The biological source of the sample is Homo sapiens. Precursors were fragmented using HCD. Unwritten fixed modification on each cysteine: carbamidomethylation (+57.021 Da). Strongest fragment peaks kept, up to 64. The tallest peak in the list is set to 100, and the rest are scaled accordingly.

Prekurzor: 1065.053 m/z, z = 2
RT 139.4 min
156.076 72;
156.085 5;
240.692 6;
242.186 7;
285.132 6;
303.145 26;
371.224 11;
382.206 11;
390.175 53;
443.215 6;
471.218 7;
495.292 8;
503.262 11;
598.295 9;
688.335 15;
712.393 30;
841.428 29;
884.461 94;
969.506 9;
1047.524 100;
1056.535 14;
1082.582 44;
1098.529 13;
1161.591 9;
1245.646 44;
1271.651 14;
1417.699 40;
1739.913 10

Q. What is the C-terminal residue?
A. Histidine, i.e. H.

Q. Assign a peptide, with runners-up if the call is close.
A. LKENNIEQIYPVNAISFH - 99%

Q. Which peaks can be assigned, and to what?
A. 156.08 = y1+ +H | 303.15 = y2+ +F | 390.18 = y3+ +S | 503.26 = y4+ +I | 688.34 = y6+ +NA | 884.46 = y8+ +PV | 1047.52 = y9+ +Y | 1417.70 = y12+ +EQI | 242.19 = b2+ +LK | 371.22 = b3+ +E | 712.39 = b6+ +NNI | 841.43 = b7+ +E | 969.51 = b8+ +Q | 1082.58 = b9+ +I | 1245.65 = b10+ +Y | 1739.91 = b15+ | 285.13 = y2-H2O+ | 1271.65 = y11-NH3+ | 1056.54 = precursor-NH3++ | 382.21 = int PVNA | 471.22 = int ENNI | 495.29 = int PVNAI

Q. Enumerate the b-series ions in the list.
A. b2, b3, b6, b7, b8, b9, b10 and b15.

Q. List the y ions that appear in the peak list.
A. y1, y2, y3, y4, y6, y8, y9 and y12.

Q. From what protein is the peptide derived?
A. Mitotic checkpoint protein BUB3 (BUB3, O43684), residues 226 to 243.